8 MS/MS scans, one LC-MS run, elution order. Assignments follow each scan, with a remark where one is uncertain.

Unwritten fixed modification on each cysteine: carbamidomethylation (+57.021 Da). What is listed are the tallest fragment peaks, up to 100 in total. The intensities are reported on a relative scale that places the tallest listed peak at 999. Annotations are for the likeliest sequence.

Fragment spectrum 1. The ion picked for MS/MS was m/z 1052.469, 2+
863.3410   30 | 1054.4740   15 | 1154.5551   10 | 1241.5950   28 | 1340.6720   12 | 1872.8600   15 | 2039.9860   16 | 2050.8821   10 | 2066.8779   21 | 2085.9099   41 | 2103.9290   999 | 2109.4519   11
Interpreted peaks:
  1154.5551 y(12)
  1241.5950 y(13)
  1340.6720 y(14)
  1872.8600 y(19)
  863.3410 b(8)
  2103.9290 precursor
Top hit: ACNAAM[Oxidation]EVSTGSTSSGSTEIK
Reliability: 0.60
Precursor neutral mass: 2102.923 Da

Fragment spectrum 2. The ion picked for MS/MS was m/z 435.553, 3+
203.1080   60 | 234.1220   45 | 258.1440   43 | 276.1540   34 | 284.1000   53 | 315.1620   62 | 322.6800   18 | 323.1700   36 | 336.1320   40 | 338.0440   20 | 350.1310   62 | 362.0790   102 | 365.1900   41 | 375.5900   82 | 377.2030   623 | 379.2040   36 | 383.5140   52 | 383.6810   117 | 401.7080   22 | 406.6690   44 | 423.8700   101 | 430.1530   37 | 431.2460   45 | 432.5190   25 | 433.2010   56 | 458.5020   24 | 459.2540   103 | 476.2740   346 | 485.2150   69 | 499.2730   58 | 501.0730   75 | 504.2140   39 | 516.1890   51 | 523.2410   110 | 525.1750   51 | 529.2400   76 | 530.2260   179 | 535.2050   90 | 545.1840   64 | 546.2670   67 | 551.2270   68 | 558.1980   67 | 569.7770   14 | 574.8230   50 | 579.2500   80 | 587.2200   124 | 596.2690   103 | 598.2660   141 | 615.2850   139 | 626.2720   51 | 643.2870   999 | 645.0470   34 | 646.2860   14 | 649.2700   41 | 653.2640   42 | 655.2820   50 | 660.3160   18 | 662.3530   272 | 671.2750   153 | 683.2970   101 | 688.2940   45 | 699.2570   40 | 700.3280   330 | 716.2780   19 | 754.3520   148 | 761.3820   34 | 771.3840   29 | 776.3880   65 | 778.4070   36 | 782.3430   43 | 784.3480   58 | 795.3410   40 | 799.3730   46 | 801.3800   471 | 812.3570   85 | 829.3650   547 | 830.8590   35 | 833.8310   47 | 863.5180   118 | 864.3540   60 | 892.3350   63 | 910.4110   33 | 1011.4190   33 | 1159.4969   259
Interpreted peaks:
  276.1540 y(2)
  377.2030 y(3)
  476.2740 y(4)
  662.3530 y(5)
  776.3880 y(6)
  596.2690 y(9)++
  529.2400 b(4)
  643.2870 b(5)
  829.3650 b(6)
  258.1440 y(2)-H2O
  459.2540 y(4)-NH3
  322.6800 y(5)-H2O++
  323.1700 y(5)-NH3++
  406.6690 b(6)-NH3++
  910.4110 b(7)-H2O
  615.2850 a(5)
Top hit: IHYDNWVTEK
Reliability: 0.90
Chemical formula: C60H85N15O18 | Precursor neutral mass: 1303.637 Da

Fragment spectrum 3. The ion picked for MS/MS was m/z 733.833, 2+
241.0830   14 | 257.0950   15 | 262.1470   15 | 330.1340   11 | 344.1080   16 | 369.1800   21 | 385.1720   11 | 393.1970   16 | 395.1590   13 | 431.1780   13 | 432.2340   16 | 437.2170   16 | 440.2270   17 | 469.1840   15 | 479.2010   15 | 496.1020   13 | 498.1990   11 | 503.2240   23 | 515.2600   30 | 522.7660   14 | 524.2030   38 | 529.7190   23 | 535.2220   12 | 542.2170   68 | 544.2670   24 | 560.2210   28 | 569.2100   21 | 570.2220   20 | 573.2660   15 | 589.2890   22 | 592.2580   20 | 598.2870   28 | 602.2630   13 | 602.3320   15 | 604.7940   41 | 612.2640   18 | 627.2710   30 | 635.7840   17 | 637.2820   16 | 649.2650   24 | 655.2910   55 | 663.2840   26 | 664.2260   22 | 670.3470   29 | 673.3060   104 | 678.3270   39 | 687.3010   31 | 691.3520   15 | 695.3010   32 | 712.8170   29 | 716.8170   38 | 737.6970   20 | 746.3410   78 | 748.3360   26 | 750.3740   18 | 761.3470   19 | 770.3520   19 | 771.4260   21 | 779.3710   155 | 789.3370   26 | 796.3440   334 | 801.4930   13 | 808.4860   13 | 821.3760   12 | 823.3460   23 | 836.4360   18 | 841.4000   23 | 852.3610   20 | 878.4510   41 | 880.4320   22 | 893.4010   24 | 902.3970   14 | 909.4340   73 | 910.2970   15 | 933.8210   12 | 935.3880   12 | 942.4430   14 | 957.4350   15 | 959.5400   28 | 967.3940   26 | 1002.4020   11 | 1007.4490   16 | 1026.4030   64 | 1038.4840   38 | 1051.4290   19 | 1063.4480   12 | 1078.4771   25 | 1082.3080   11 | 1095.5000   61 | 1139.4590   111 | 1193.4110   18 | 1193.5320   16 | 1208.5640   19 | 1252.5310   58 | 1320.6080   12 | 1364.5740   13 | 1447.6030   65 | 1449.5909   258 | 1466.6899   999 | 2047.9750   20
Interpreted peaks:
  515.2600 y(4)
  678.3270 y(5)
  779.3710 y(6)
  878.4510 y(7)
  1038.4840 y(8)
  1095.5000 y(9)
  1208.5640 y(10)
  604.7940 y(10)++
  789.3370 b(7)
  761.3470 y(6)-H2O
  1078.4771 y(9)-NH3
  1320.6080 y(11)-NH3
  241.0830 b(2)-H2O
  1063.4480 b(9)-H2O
Top hit: EELGCVTYEPNR
Reliability: 0.90
Chemical formula: C61H95N17O23S | Precursor neutral mass: 1465.651 Da

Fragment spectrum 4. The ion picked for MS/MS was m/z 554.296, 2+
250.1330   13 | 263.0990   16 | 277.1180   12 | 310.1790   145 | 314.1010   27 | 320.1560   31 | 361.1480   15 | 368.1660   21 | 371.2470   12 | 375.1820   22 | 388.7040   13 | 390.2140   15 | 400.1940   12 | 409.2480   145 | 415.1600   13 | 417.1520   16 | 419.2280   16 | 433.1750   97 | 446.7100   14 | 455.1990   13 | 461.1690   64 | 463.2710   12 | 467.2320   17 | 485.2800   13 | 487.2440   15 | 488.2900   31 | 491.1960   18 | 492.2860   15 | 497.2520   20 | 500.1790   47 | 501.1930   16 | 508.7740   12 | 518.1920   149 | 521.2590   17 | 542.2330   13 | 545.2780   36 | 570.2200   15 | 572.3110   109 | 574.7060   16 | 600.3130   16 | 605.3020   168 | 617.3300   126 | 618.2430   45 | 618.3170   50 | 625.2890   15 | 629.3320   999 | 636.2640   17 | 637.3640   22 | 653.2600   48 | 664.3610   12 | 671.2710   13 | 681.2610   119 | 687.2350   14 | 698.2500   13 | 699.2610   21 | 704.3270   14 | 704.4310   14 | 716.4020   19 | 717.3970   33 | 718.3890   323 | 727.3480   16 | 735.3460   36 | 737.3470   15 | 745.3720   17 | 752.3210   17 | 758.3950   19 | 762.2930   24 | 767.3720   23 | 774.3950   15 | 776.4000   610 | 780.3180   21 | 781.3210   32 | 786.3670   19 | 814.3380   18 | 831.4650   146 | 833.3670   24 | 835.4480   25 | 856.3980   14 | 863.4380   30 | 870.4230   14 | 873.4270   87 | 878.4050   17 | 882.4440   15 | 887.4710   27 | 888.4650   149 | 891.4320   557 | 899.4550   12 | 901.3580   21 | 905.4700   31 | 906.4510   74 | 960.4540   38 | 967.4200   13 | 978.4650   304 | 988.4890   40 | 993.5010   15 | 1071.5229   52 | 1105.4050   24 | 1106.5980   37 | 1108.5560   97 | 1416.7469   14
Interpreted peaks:
  390.2140 y(4)
  605.3020 y(6)
  831.4650 y(8)
  277.1180 b(2)
  718.3890 b(6)
  485.2800 b(4)-H2O
  572.3110 b(5)-H2O
  545.2780 precursor-H2O++
Top hit: EFILSQGASR
Reliability: 0.75
Precursor neutral mass: 1106.577 Da
Probable second peptide in the scan: ESDFGYVYK, charge 2, m/z 554.25; its peaks: y(2) 310.1790, y(3) 409.2480, y(5) 629.3320, b(6) 699.2610, y(6) 776.4000, y(7) 891.4320, y(8) 978.4650

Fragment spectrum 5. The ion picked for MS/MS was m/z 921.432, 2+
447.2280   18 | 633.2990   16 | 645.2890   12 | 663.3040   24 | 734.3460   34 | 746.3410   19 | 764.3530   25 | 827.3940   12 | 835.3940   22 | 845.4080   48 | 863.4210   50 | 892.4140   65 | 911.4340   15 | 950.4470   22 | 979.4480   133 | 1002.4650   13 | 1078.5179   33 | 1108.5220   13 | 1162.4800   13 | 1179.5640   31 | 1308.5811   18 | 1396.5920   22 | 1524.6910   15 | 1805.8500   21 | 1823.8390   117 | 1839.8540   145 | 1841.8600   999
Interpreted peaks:
  633.2990 y(5)
  734.3460 y(6)
  835.3940 y(7)
  892.4140 y(8)
  979.4480 y(9)
  1078.5179 y(10)
  1179.5640 y(11)
  1524.6910 y(14)
  447.2280 b(4)
  663.3040 b(6)
  764.3530 b(7)
  863.4210 b(8)
  950.4470 b(9)
  1108.5220 b(11)
  645.2890 b(6)-H2O
  746.3410 b(7)-H2O
  845.4080 b(8)-H2O
  1841.8600 precursor
Top hit: FGLESETVSGTTDQQSR
Reliability: 0.99
Chemical formula: C75H120N22O32 | Precursor neutral mass: 1840.849 Da

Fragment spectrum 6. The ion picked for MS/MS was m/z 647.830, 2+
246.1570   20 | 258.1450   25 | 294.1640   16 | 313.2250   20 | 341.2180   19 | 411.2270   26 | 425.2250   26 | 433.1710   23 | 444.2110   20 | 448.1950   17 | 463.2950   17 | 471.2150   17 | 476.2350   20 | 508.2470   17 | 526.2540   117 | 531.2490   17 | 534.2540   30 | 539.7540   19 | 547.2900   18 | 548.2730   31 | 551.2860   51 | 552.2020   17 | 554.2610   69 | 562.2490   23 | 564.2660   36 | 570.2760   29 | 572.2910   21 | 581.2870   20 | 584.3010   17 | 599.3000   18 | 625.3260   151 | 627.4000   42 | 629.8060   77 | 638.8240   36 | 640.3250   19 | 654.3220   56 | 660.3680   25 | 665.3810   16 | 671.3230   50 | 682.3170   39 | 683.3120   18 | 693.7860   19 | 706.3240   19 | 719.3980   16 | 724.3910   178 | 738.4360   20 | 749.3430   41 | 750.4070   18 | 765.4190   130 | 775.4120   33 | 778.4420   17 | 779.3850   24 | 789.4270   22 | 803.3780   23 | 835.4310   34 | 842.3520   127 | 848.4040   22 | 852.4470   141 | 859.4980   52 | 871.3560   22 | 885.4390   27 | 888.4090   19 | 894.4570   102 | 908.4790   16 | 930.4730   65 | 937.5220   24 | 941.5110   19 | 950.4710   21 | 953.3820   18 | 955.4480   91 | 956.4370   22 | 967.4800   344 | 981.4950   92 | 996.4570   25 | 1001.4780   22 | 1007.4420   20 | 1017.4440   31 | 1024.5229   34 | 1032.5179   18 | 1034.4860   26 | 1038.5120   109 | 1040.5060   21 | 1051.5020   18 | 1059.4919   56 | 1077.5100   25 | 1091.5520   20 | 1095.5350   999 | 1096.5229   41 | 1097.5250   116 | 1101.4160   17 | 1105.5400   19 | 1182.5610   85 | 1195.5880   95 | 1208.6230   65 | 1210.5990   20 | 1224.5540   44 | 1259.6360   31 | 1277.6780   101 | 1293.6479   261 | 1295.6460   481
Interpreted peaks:
  551.2860 y(4)
  765.4190 y(6)
  894.4570 y(7)
  981.4950 y(8)
  1096.5229 y(9)
  1195.5880 y(10)
  1001.4780 b(9)
  534.2540 y(4)-NH3
  539.7540 y(9)-H2O++
  638.8240 precursor-H2O++
Top hit: VVDSETIQEFK
Reliability: 0.90
Chemical formula: C57H91N13O21 | Precursor neutral mass: 1293.645 Da
Probable second peptide in the scan: SLGADQVVDYTK, charge 2, m/z 648.33; its peaks: b(3) 258.1450, y(3) 411.2270, b(5) 444.2110, y(4) 526.2540, y(5) 625.3260, y(6) 724.3910, y(7) 852.4470, b(9) 885.4390, y(8) 967.4800, y(9) 1038.5120, y(10) 1095.5350, y(11) 1208.6230

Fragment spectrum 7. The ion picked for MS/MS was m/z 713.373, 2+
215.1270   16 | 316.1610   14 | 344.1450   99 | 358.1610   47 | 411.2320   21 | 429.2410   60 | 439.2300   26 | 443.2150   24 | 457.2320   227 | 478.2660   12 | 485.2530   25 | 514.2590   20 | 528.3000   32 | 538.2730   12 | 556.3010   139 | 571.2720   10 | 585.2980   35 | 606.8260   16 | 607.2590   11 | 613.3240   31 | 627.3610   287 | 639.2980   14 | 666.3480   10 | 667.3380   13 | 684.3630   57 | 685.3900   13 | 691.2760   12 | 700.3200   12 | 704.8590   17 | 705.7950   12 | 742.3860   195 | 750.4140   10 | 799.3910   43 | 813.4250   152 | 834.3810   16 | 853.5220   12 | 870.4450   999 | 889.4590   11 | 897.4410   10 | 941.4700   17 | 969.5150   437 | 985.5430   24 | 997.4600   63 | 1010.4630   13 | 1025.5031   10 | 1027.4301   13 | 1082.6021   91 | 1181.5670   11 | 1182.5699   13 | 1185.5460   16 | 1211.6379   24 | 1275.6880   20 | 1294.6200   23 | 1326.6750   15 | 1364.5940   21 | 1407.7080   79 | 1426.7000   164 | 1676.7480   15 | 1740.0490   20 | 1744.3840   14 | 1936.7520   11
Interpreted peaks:
  627.3610 y(5)
  742.3860 y(6)
  813.4250 y(7)
  870.4450 y(8)
  969.5150 y(9)
  485.2530 y(9)++
  1082.6021 y(10)
  1211.6379 y(11)
  1326.6750 y(12)
  344.1450 b(3)
  457.2320 b(4)
  556.3010 b(5)
  613.3240 b(6)
  684.3630 b(7)
  799.3910 b(8)
  666.3480 b(7)-H2O
  704.8590 precursor-NH3++
  358.1610 internal DEL
Top hit: VDELVGADPNQLR
Reliability: 0.99
Chemical formula: C60H100N18O22 | Precursor neutral mass: 1424.731 Da

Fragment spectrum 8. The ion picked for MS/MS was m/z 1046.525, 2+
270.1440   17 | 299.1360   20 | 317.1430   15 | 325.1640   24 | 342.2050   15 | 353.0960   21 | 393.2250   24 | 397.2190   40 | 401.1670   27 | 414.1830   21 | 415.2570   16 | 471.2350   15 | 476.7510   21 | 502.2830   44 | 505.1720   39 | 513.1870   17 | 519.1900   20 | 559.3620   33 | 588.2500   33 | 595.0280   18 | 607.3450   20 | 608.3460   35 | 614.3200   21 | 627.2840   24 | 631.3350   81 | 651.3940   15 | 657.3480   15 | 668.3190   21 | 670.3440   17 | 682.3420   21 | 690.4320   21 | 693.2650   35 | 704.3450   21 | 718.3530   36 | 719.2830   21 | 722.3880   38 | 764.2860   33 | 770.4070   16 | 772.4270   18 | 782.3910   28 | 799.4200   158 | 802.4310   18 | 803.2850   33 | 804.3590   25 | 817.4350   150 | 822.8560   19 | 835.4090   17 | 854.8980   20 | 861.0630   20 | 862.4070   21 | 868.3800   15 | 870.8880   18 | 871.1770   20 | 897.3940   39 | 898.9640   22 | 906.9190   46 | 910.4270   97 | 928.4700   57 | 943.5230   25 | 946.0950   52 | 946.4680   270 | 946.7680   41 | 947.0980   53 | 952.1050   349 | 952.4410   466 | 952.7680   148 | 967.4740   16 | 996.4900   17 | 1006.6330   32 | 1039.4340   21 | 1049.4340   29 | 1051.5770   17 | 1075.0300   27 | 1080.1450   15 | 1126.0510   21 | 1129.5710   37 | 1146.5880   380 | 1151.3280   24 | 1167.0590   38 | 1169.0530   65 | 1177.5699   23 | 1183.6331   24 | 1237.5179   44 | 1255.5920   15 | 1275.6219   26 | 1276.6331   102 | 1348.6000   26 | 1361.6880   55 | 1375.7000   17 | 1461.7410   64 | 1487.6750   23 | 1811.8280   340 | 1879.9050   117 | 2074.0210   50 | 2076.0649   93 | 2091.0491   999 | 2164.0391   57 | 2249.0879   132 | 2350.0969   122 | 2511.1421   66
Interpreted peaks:
  607.3450 y(5)
  1146.5880 y(10)
  1275.6219 y(11)
  1461.7410 y(13)
  1879.9050 y(17)
  415.2570 b(4)
  502.2830 b(5)
  631.3350 b(6)
  718.3530 b(7)
  817.4350 b(8)
  946.4680 b(9)
  1129.5710 y(10)-NH3
  799.4200 b(8)-H2O
  928.4700 b(9)-H2O
Top hit: VITTSESVEPAQENPLYSK
Reliability: 0.90
Chemical formula: C91H146N22O34 | Precursor neutral mass: 2091.035 Da

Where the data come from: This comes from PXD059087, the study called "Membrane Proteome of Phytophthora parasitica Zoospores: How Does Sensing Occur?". Sample organism: Phytophthora nicotianae. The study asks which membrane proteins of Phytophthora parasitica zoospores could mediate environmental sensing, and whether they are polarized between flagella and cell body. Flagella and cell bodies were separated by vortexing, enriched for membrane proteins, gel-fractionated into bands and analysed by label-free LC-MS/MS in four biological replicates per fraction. Conditions of this sample: material: zoospore flagella membrane fraction; time: zoospore stage; medium: V8 liquid medium, then 2% water agar for 7 days, zoospores released in water; extract: membrane-enriched (Mem-PER), SDS-PAGE gel band in-gel tryptic digest. Digested with trypsin. Measurements were performed with timsTOF Pro as the instrument.